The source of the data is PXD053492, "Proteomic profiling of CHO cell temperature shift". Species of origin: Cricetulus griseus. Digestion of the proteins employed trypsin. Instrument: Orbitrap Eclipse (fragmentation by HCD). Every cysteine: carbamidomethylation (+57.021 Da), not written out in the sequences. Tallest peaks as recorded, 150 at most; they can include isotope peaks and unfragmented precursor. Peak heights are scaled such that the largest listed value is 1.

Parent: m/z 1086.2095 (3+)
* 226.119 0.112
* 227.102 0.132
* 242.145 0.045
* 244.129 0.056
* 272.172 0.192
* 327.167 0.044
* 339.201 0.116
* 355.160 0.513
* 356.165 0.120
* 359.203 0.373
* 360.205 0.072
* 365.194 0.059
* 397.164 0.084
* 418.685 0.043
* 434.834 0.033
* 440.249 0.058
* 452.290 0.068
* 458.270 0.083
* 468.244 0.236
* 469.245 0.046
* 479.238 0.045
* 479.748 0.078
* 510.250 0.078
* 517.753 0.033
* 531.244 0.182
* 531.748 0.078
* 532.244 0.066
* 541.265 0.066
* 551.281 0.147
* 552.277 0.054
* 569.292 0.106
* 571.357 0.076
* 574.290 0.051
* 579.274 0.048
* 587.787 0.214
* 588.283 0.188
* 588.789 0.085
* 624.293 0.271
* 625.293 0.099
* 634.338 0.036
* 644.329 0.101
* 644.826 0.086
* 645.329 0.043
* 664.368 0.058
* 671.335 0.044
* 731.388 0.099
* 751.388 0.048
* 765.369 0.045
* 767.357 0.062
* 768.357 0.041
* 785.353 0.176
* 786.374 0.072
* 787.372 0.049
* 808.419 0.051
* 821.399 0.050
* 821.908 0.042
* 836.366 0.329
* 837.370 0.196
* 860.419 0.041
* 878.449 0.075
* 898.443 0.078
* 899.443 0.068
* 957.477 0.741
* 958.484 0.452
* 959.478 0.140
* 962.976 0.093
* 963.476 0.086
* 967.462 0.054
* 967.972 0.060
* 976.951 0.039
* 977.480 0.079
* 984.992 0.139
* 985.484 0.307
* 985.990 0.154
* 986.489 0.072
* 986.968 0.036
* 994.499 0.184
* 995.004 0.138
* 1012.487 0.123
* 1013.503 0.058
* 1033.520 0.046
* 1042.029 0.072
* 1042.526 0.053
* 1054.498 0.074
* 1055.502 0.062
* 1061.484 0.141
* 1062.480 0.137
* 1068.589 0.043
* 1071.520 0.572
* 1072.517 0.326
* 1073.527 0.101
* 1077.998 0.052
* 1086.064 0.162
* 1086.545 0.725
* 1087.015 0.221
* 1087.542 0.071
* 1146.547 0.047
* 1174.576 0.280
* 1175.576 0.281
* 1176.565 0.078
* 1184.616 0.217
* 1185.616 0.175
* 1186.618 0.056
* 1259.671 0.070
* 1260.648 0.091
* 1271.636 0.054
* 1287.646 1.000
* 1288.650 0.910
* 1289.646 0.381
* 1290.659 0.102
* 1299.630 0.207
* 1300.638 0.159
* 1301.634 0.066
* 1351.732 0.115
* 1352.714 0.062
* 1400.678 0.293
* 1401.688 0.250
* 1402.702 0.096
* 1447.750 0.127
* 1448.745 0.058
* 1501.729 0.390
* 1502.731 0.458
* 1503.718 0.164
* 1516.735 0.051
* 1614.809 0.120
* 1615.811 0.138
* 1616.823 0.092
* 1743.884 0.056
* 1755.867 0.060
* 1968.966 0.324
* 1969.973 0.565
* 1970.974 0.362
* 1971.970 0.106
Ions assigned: [(272.172, "y(2) +PR"), (359.203, "y(3) +S"), (458.270, "y(4) +V"), (571.357, "y(5) +L"), (731.388, "y(6) +C"), (860.419, "y(7) +E"), (957.477, "y(8) +P"), (479.238, "y(8)++"), (1071.520, "y(9) +N"), (1184.616, "y(10) +I"), (1299.630, "y(11) +D"), (1400.678, "y(12) +T"), (1501.729, "y(13) +T"), (1614.809, "y(14) +I"), (1968.966, "y(17) +PEQ"), (984.992, "y(17)++"), (397.164, "b(3) +MQH"), (510.250, "b(4) +L"), (624.293, "b(5) +N"), (836.366, "b(7) +PD"), (418.685, "b(7)++"), (1061.484, "b(9) +PQ"), (531.244, "b(9)++"), (1174.576, "b(10) +L"), (587.787, "b(10)++"), (1287.646, "b(11) +I"), (644.329, "b(11)++"), (821.399, "b(14)++ +PEQ"), (1054.498, "y(9)-NH3"), (579.274, "b(10)-NH3++"), (226.119, "internal PQ"), (227.102, "internal PE"), (339.201, "internal PQL"), (355.160, "internal PEQ"), (365.194, "internal HLN"), (468.244, "internal IPEQ"), (551.281, "internal PDPQL"), (569.292, "internal PEQIT"), (664.368, "internal PDPQLI"), (356.165, "internal PEQ 13C"), (360.205, "y(3) 13C"), (469.245, "internal IPEQ 13C"), (531.748, "b(9)++ 13C"), (532.244, "b(9)++ 13C2"), (588.283, "b(10)++ 13C"), (588.789, "b(10)++ 13C2"), (625.293, "b(5) 13C"), (644.826, "b(11)++ 13C"), (645.329, "b(11)++ 13C2"), (821.908, "b(14)++ 13C"), (837.370, "b(7) 13C"), (958.484, "y(8) 13C"), (1055.502, "y(9)-NH3 13C"), (1062.480, "b(9) 13C"), (1072.517, "y(9) 13C"), (1073.527, "y(9) 13C2"), (1175.576, "b(10) 13C"), (1185.616, "y(10) 13C"), (1186.618, "y(10) 13C2"), (1288.650, "b(11) 13C"), (1289.646, "b(11) 13C2"), (1290.659, "b(11) 13C3"), (1300.638, "y(11) 13C"), (1301.634, "y(11) 13C2"), (1401.688, "y(12) 13C"), (1402.702, "y(12) 13C2"), (1502.731, "y(13) 13C"), (1615.811, "y(14) 13C"), (1616.823, "y(14) 13C2"), (1969.973, "y(17) 13C"), (1970.974, "y(17) 13C2"), (1971.970, "y(17) 13C3")]
Plausible peptides: {"MQHLNPDPQLIPEQITTDINPECLVSPR as its M+1 isotope": "high, 85%"}
PTMs: only the fixed ones | Calculated monoisotopic mass: 3254.6064 Da | Intensity explained: 73% | Cleavages seen: 20 of 27